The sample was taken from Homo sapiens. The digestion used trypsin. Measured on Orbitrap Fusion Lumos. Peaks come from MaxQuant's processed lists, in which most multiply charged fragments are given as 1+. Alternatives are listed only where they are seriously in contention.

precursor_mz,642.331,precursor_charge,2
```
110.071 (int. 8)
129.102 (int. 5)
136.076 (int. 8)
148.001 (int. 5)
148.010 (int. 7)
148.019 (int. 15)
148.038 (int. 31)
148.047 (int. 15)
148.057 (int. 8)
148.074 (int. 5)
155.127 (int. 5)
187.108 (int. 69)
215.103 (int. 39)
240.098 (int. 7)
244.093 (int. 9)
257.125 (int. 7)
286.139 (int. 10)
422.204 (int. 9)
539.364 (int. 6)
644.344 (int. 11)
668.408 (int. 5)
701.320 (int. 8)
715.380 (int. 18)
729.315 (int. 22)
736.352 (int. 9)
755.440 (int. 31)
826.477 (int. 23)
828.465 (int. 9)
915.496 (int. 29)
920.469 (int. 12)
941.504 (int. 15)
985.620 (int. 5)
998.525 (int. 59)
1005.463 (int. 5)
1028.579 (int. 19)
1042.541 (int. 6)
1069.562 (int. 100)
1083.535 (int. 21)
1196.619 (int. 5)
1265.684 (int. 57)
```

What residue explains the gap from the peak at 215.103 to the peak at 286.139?
The interval measures 71.036 and matches alanine (A), residue mass 71.037.

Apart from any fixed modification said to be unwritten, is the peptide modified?
Yes. On the peptide: a heavy SILAC label on K13.

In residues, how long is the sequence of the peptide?
Length: 13 residues.

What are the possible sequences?
DVAGDASESALLK[Label:13C(6)15N(2)] - 0.99

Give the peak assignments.
155.127,y1
539.364,y5
668.408,y6
755.440,y7
826.477,y8
941.504,y9
998.525,y10
1069.562,y11
215.103,b2
286.139,b3
187.108,a2
244.093,int. AGD